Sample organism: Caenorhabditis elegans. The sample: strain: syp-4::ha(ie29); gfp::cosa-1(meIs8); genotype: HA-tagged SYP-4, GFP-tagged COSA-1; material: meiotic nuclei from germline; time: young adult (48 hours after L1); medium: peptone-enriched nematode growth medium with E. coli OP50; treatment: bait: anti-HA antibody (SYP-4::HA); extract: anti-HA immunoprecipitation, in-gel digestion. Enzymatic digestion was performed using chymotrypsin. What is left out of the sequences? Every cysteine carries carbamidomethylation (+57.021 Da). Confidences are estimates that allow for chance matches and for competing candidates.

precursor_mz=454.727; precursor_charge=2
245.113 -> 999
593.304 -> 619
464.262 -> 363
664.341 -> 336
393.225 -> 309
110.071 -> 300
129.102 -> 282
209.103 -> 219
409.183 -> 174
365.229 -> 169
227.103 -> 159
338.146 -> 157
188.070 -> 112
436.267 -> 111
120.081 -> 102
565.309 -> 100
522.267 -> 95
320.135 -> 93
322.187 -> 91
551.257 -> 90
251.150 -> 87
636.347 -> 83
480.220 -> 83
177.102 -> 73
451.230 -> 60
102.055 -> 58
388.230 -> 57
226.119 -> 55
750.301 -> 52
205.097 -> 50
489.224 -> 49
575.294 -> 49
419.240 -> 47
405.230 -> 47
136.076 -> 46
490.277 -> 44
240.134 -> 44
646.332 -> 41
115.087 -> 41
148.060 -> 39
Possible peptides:
  AAIHAEAPE, 99%
PTMs: none | Monoisotopic mass: 907.4399 Da | Backbone bonds with an ion: 5 of 8 | Taxon: Caenorhabditis elegans | Measured neutral mass: 907.439 Da
Marked peaks:
245.113 -> 999 = y2
593.304 -> 619 = b6
464.262 -> 363 = b5
664.341 -> 336 = b7
393.225 -> 309 = b4
110.071 -> 300 = imm H
129.102 -> 282 = unknown
209.103 -> 219 = int. HA
409.183 -> 174 = int. HAEA
365.229 -> 169 = a4
227.103 -> 159 = y2-H2O
338.146 -> 157 = int. HAE
188.070 -> 112 = unknown
436.267 -> 111 = a5
120.081 -> 102 = unknown
565.309 -> 100 = a6
522.267 -> 95 = unknown
320.135 -> 93 = int. HAE-H2O
322.187 -> 91 = int. AIH
551.257 -> 90 = unknown
251.150 -> 87 = int. IH
636.347 -> 83 = a7
480.220 -> 83 = unknown
177.102 -> 73 = unknown
451.230 -> 60 = int. IHAE
102.055 -> 58 = imm E
388.230 -> 57 = unknown
226.119 -> 55 = unknown
750.301 -> 52 = unknown
205.097 -> 50 = unknown
489.224 -> 49 = unknown
575.294 -> 49 = b6-H2O
419.240 -> 47 = unknown
405.230 -> 47 = unknown
136.076 -> 46 = unknown
490.277 -> 44 = unknown
240.134 -> 44 = unknown
646.332 -> 41 = b7-H2O
115.087 -> 41 = a2
148.060 -> 39 = y1